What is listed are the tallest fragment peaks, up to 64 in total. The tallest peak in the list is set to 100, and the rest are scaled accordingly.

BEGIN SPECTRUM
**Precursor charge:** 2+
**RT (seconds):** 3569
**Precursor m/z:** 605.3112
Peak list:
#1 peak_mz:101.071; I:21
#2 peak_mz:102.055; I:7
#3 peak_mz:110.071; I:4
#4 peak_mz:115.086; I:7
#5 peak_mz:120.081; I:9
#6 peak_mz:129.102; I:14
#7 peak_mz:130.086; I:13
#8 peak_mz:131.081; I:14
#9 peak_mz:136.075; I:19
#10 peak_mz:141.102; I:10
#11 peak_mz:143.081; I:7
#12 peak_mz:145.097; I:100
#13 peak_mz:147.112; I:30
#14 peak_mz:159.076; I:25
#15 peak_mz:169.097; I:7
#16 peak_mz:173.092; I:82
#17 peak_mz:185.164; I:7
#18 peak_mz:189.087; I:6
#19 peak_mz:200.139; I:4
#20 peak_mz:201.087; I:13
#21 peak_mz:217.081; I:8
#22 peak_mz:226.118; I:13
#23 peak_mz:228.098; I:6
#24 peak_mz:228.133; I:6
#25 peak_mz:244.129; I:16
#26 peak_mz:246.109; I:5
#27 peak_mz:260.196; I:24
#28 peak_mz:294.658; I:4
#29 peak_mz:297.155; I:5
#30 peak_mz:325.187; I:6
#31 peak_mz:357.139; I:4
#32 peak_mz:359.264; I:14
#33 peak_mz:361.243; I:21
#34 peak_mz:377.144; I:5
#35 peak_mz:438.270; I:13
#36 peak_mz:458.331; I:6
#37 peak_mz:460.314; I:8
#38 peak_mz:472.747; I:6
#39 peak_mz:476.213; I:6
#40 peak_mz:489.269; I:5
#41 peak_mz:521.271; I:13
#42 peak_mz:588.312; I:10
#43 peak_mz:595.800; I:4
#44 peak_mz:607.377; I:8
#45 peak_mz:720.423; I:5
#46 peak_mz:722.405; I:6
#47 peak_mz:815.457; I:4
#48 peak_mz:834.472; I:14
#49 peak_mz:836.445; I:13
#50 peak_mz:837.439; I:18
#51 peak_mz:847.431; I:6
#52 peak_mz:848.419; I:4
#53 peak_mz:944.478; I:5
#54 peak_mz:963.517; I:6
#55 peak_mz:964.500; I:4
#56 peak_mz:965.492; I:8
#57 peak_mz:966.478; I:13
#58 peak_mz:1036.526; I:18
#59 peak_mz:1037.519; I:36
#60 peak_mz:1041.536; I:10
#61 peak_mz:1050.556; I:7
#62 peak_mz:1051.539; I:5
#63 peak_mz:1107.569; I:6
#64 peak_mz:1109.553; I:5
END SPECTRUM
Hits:
1) TAAENDFVTLK via the M+1 peak - 90%
Elemental formula: C53H85N13O19
Calculated mass: 1207.6085 Da
Share of listed intensity explained: 61%
Cleavages seen: 10 of 10
Neutral mass: 1208.608 Da (M+1 peak)
Order taken from the database: none
Peaks accounted for: 102.055 Imm-E; 115.086 int AA-CO; 120.081 Imm-F; 129.102 y1-H2O; 130.086 y1-NH3; 143.081 int AA; 145.097 a2; 147.112 y1; 173.092 b2; 201.087 int AE; 226.118 b3-H2O; 244.129 b3; 260.196 y2; 361.243 y3; 377.144 int NDF; 460.314 y4; 476.213 int NDFV; 595.800 prec-H2O++; 607.377 y5; 722.405 y6; 836.445 y7; 837.439 y7 isotope; 965.492 y8; 1036.526 y9; 1037.519 y9 isotope; 1107.569 y10

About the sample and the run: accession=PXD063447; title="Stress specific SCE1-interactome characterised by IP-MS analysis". Sample from Arabidopsis thaliana. The sample: material: root culture anti-GFP immunoprecipitate; genotype: pMDS1-SHR (GFP negative control line). The protein sample was treated with trypsin for digestion. Spectra from Q Exactive.